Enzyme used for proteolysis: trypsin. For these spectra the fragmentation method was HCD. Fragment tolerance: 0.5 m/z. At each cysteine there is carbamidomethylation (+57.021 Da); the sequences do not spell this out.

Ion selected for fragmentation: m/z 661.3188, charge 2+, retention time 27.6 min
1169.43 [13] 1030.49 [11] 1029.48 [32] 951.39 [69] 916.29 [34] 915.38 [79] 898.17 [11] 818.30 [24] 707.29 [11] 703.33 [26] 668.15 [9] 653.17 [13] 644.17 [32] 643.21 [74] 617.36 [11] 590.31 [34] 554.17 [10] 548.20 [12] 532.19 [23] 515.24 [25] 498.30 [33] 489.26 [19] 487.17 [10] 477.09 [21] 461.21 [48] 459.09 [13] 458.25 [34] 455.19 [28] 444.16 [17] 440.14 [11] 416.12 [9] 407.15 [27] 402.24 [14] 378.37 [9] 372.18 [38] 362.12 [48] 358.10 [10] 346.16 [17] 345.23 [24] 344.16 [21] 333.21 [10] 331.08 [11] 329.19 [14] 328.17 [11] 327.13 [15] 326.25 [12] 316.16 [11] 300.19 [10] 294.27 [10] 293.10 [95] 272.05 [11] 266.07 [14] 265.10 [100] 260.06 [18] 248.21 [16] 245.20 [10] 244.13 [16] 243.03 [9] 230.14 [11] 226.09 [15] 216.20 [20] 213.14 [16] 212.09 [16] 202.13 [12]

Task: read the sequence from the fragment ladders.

The precursor ion at m/z 661.3188 carries charge 2+, so its neutral mass is 1320.623 Da.

In the y series, reading runs from the C-terminus and begins at water plus a proton (19.018):
y2 248.21: +229.19 = a gap (could be D + N, or K/Q + T, in either order)
y3 362.12: +113.91 = N
y4 461.21: +99.09 = V
y5 590.31: +129.10 = E
y6 703.33: +113.02 = L/I
y7 818.30: +114.97 = D
y8 915.38: +97.08 = P
y9 1029.48: +114.10 = N
From the end of the y ladder to the whole peptide (MH+): 292.15 = a gap (could be E + Y, in either order)

b ions in order from the N-terminus, measured from a proton (1.007):
b2 293.10: +292.09 = a gap (could be E + Y, in either order)
b3 407.15: +114.05 = N

These singly charged ions give only part of the sequence: [292.09]NPDLEVN[229.19]. Read L as L or I.

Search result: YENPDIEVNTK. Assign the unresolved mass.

The gap of 292.09 is YE, calculated 292.106.
The gap of 229.19 is TK, calculated 229.143.
Calculated mass 1320.620 Da; observed 1320.623 Da.

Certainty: 99%
Marked peaks:
* 230.14 = y2-H2O
* 248.21 = y2
* 265.10 = a2
* 293.10 = b2
* 344.16 = y3-H2O
* 362.12 = y3
* 407.15 = b3
* 444.16 = y4-NH3
* 458.25 = y8²⁺
* 461.21 = y4
* 487.17 = b4-NH3
* 515.24 = y9²⁺
* 590.31 = y5
* 703.33 = y6
* 818.30 = y7
* 915.38 = y8
* 916.29 = y8+i
* 1029.48 = y9
* 1030.49 = y9+i